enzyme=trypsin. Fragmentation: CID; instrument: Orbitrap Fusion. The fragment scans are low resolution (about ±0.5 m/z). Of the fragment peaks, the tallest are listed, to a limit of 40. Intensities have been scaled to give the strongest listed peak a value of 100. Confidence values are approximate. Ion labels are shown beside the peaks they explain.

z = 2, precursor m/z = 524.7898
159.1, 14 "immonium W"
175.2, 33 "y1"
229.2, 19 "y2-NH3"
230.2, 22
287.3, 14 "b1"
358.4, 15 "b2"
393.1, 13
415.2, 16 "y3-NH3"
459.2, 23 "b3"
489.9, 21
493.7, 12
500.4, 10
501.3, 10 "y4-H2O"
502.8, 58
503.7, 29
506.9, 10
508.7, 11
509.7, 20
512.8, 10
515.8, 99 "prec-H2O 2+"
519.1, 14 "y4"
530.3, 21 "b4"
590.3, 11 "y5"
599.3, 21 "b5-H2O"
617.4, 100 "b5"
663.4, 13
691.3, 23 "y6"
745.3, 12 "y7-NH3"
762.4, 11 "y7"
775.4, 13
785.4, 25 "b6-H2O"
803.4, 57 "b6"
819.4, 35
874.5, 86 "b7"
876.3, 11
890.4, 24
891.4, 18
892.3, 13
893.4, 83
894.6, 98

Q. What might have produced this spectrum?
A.
1. (tmt)-GATASWAR: high